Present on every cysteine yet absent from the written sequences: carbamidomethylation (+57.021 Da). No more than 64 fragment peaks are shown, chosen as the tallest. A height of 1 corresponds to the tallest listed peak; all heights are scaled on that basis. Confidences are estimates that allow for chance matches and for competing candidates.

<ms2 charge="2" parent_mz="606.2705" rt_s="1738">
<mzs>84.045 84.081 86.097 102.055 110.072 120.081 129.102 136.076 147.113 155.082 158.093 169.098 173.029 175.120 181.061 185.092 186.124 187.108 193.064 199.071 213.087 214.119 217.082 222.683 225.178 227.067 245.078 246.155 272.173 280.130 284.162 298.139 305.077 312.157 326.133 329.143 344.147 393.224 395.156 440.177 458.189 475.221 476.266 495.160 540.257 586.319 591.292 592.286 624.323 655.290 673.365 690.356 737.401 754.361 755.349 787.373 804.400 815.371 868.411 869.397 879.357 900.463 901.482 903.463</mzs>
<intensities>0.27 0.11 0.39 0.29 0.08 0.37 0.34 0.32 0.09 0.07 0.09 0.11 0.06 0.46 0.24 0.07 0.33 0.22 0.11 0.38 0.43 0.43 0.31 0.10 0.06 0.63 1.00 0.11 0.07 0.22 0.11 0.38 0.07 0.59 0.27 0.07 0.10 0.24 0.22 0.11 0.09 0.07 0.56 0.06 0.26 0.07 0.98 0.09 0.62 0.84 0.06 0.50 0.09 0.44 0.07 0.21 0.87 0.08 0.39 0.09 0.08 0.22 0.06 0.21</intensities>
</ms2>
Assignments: y1 +R = 175.120 | y2 +A = 246.155 | y3 +F = 393.224 | y4 +M[Oxidation] = 540.257 | y5 +D = 655.290 | y6 +V = 754.361 | y7 +N = 868.411 | b2 +ED = 245.078 | b3 +V = 344.147 | b4 +N = 458.189 | y1-NH3 = 158.093 | y4-CH4SO = 476.266 | y5-CH4SO = 591.292 | y6-CH4SO = 690.356 | y7-CH4SO = 804.400 | b2-H2O = 227.067 | b3-H2O = 326.133 | b4-H2O = 440.177 | a1 = 102.055 | a2 = 217.082 | imm(E-H2O) = 84.045 | imm(F) = 120.081
Candidate peptides:
1) EDVNVDM[Oxidation]FAR: 0.99
Mods: oxidation on M7
Calculated mass: 1210.5288 Da
Mass error: -2.0 ppm
Explained intensity: 54%
Bonds covered: 8 of 9
Protein: Eukaryotic translation initiation factor 3 subunit K (SMACR_06053, A0A8S8ZHC4)
Stretches of unproven order: E1-D2

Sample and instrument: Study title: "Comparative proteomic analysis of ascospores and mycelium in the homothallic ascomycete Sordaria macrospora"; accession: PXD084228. Organism(s): Sordaria macrospora. Sample details: genotype: wild type; medium: SWG medium. Digestion protease: trypsin. The instrument was Q Exactive HF, and the fragmentation method was HCD.